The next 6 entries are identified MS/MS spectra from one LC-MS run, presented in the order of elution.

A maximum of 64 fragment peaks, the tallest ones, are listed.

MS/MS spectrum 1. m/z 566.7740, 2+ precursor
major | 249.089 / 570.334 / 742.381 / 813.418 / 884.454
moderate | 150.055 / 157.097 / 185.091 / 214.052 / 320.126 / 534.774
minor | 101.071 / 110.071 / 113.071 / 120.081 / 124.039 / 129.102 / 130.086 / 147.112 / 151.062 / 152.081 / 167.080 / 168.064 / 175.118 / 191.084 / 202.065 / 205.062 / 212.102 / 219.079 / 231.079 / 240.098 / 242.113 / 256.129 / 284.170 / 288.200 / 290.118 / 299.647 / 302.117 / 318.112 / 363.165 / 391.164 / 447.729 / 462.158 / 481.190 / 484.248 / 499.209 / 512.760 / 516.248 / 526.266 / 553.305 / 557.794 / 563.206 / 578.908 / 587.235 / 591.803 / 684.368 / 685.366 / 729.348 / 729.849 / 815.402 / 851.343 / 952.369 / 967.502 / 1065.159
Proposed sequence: TM(+15.99)AAGDPANLR (confidence 99%)
Ion assignments: 884.45 -> y9, 570.33 -> y5, 249.09 -> b2, 813.42 -> y8, 742.38 -> y7, 320.13 -> b3, 185.09 -> b2-CH4SO, 534.77 -> precursor-CH4SO++, 391.16 -> b4, 175.12 -> y1, 231.08 -> b2-H2O, 685.37 -> y6, 219.08 -> internal M(+15.99)A, 516.25 -> y10++, 256.13 -> b3-CH4SO, 191.08 -> internal M(+15.99)A-CO, 553.31 -> y5-NH3, 363.17 -> a4, 302.12 -> b3-H2O, 563.21 -> b6, 484.25 -> y10-CH4SO++, 288.20 -> y2, 290.12 -> internal M(+15.99)AA

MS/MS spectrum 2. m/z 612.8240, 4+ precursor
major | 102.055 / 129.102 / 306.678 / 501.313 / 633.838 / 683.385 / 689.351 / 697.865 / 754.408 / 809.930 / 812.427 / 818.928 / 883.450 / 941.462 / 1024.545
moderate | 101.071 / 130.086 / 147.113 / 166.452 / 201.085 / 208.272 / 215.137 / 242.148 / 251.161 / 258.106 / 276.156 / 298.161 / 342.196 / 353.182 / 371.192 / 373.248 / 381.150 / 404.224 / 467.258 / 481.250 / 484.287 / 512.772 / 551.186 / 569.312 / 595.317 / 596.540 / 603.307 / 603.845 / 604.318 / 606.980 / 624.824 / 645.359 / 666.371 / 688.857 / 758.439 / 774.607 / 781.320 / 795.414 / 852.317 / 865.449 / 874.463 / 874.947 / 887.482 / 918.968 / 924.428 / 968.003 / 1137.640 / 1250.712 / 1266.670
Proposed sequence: KLNQQAEELQEIHEIQLQEK (confidence 99%)
Ion assignments: 818.93 -> y13++, 697.87 -> y11++, 754.41 -> y12++, 883.45 -> y14++, 689.35 -> y11-NH3++, 1024.55 -> y8, 129.10 -> y1-H2O, 102.06 -> immonium E, 683.39 -> b6, 633.84 -> y10++, 941.46 -> b8, 809.93 -> y13-H2O++, 812.43 -> b7, 306.68 -> b5++, 147.11 -> y1, 512.77 -> y8++, 484.29 -> b4, 688.86 -> y11-H2O++, 918.97 -> y15++, 645.36 -> y5, 887.48 -> y7, 342.20 -> b6++, 371.19 -> internal ELQ, 624.82 -> y10-H2O++, 276.16 -> y2, 101.07 -> immonium Q, 298.16 -> b5-NH3++, 1137.64 -> y9, 1266.67 -> y10, 569.31 -> y9++, 874.95 -> y14-NH3++, 242.15 -> internal LQ, 595.32 -> b5-NH3, 758.44 -> y6, 467.26 -> b4-NH3, 924.43 -> b8-NH3, 201.09 -> internal AE, 130.09 -> y1-NH3, 353.18 -> internal ELQ-H2O

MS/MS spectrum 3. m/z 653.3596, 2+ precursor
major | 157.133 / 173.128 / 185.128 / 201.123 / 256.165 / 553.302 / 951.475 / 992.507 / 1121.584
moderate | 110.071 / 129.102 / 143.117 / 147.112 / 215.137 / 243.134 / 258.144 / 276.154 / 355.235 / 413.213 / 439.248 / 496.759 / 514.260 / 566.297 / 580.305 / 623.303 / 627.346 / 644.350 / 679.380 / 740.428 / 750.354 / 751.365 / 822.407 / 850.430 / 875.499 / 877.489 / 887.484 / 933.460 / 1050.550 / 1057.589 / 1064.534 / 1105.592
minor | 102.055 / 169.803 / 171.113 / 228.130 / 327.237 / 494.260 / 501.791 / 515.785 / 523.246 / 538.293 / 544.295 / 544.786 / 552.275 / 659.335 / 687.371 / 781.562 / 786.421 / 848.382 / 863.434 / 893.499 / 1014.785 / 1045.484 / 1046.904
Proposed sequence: SIIDHLLTHEK (confidence 99%)
Ion assignments: 173.13 -> a2, 201.12 -> b2, 553.30 -> y9++, 992.51 -> y8, 1105.59 -> y9, 110.07 -> immonium H, 740.43 -> y6, 877.49 -> y7, 627.35 -> y5, 439.25 -> y7++, 644.35 -> precursor-H2O++, 580.31 -> b10++, 514.26 -> y4, 496.76 -> y8++, 147.11 -> y1, 413.21 -> y3, 276.15 -> y2, 566.30 -> b5, 258.14 -> y2-H2O, 215.14 -> internal LT, 129.10 -> y1-H2O, 679.38 -> b6, 875.50 -> b8-H2O, 893.50 -> b8, 538.29 -> a5, 544.30 -> y9-H2O++, 102.06 -> immonium E, 515.79 -> b9++, 544.79 -> y9-NH3++

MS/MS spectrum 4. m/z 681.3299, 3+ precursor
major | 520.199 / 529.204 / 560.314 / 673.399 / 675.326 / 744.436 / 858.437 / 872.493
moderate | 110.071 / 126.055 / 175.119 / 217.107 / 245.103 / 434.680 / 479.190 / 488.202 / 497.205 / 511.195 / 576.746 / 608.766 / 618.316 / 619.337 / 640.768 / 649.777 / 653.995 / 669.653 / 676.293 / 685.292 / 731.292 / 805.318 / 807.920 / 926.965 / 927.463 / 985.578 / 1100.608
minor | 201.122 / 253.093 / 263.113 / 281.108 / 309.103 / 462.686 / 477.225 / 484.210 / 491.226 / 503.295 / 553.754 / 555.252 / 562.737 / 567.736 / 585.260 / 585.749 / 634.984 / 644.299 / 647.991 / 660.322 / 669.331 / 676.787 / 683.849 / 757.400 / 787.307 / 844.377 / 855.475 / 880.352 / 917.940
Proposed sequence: (+42.01)-M(+15.99)HTTFEHDIQALGTQVR (confidence 99%)
Ion assignments: 872.49 -> y8, 744.44 -> y7, 520.20 -> b8-H2O++, 560.31 -> y5, 858.44 -> y15++, 529.20 -> b4, 673.40 -> y6, 675.33 -> precursor-H2O+++, 110.07 -> immonium H, 1100.61 -> y10, 985.58 -> y9, 640.77 -> b10-H2O++, 649.78 -> b10++, 927.46 -> y16++ isotope, 618.32 -> y16+++, 619.34 -> y11++, 511.20 -> b4-H2O, 685.29 -> b11++, 807.92 -> y14++, 805.32 -> b6, 175.12 -> y1, 676.29 -> b11-H2O++, 926.97 -> y16++, 576.75 -> b9-H2O++, 855.48 -> y8-NH3, 462.69 -> b7-H2O++, 263.11 -> b2-CH4SO, 503.30 -> y4, 309.10 -> b2-H2O, 585.75 -> b9++, 757.40 -> y13++, 676.79 -> b11-NH3++, 683.85 -> y12++, 787.31 -> b6-H2O, 253.09 -> internal HD

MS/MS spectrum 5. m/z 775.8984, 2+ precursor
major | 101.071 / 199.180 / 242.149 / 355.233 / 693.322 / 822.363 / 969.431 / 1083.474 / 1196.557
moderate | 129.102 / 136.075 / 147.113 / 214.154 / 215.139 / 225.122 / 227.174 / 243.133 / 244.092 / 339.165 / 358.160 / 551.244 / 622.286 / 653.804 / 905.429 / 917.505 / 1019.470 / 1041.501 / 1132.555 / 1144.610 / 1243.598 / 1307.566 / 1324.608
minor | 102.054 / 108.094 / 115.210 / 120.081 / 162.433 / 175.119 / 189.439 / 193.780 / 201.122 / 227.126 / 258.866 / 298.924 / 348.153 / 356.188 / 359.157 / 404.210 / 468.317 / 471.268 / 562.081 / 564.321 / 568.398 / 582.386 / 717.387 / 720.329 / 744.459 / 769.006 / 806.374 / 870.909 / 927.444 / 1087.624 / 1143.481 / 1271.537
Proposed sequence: ILQLNFEAAM(+15.99)QEK (confidence 99%)
Ion assignments: 1083.47 -> y9, 1196.56 -> y10, 355.23 -> b3, 199.18 -> a2, 969.43 -> y8, 822.36 -> y7, 101.07 -> immonium Q, 693.32 -> y6, 242.15 -> internal LQ, 653.80 -> y11-H2O++, 227.17 -> b2, 1324.61 -> y11, 1132.56 -> y10-CH4SO, 214.15 -> internal LQ-CO, 1019.47 -> y9-CH4SO, 622.29 -> y5, 147.11 -> y1, 551.24 -> y4, 905.43 -> y8-CH4SO, 129.10 -> y1-H2O, 120.08 -> immonium F, 404.21 -> y3, 468.32 -> b4, 102.05 -> immonium E, 348.15 -> internal FEA

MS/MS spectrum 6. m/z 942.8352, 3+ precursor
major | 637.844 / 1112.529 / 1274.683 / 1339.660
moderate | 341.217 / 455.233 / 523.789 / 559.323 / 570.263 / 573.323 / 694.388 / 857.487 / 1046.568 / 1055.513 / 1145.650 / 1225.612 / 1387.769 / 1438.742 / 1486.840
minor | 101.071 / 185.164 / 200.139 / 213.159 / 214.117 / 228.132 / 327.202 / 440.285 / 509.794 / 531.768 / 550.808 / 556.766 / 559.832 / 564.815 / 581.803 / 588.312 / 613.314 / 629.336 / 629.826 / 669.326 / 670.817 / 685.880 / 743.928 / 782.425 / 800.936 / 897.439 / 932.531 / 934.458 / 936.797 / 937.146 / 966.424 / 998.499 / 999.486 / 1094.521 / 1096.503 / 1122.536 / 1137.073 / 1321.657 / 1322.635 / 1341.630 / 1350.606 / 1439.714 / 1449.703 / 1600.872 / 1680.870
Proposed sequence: VLQVLHQNNVELVNIGGTDIVDGNHK picked at isotope +1 (confidence 90%)
Ion assignments: 1112.53 -> y11, 637.84 -> b11++, 1274.68 -> b11, 1339.66 -> y13, 523.79 -> b9++, 573.32 -> b10++, 1055.51 -> y10, 1387.77 -> b12, 694.39 -> b12++, 455.23 -> y4, 1225.61 -> y12, 1046.57 -> b9, 1145.65 -> b10, 1486.84 -> b13, 1438.74 -> y14, 341.22 -> b3, 857.49 -> b15++, 570.26 -> y5, 200.14 -> internal QV-CO, 629.34 -> b11-NH3++, 556.77 -> y11++, 669.33 -> y6, 1322.64 -> y13-NH3, 1600.87 -> b14, 185.16 -> a2, 685.88 -> b12-NH3++, 897.44 -> y8, 998.50 -> y9, 214.12 -> internal NV, 213.16 -> b2, 743.93 -> b13++, 1094.52 -> y11-H2O, 440.29 -> b4, 1321.66 -> y13-H2O, 782.43 -> y7, 327.20 -> internal LVN, 564.82 -> b10-NH3++, 613.31 -> y12++, 932.53 -> b8, 1137.07 -> y21++, 1680.87 -> y16, 800.94 -> b14++, 101.07 -> immonium Q, 228.13 -> internal QV

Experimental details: This sample is of Homo sapiens origin. The peptides result from digestion with trypsin. The technique used to fragment the peptides was HCD.